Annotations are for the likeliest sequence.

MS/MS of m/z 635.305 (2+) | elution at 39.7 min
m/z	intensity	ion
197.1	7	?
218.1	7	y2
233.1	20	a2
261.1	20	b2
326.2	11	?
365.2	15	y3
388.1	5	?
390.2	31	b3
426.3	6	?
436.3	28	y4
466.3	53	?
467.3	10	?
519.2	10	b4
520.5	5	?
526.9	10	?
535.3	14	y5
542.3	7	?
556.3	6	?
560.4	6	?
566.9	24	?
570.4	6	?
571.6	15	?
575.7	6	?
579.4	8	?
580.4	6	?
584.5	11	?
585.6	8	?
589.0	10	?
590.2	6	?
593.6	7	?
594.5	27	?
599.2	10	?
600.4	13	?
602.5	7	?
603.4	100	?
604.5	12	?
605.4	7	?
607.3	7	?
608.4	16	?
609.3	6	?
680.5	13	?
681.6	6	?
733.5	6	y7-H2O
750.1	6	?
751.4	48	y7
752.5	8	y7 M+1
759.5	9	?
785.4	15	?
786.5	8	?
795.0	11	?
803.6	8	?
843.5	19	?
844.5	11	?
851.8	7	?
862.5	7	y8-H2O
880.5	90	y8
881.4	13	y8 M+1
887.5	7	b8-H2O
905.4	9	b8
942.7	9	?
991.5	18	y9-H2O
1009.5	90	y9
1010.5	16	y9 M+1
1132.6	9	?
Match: M(ox)LEEESVAFAK
Probability correct: 0.99
PTMs: oxidation on M1
Matched intensity: 45%
Backbone bonds with an ion: 7 of 10
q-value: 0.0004
Source protein: Septin-10 (Septin10, Q5PQK1)
Protein positions: 389-399
Protein's organism: Rattus norvegicus
Order taken from the database: M1-L2, E5-S6, A10-K11

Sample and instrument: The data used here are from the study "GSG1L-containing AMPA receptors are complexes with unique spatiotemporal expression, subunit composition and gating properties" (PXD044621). The material is from Rattus norvegicus. Affinity purification from solubilized rat brain membranes; SDS-PAGE, silver stain, lanes cut in two, in-gel trypsin digestion; nano-LC C18 reversed phase, Orbitrap Elite, positive ESI, CID top-10 data-dependent acquisition. The sample: material: brain membranes; extract: affinity purified protein complexes, in-gel tryptic digest. The digesting enzyme was trypsin. Measurements were performed with LTQ Orbitrap Elite as the instrument. Expect fragment mass errors of up to 0.5 m/z.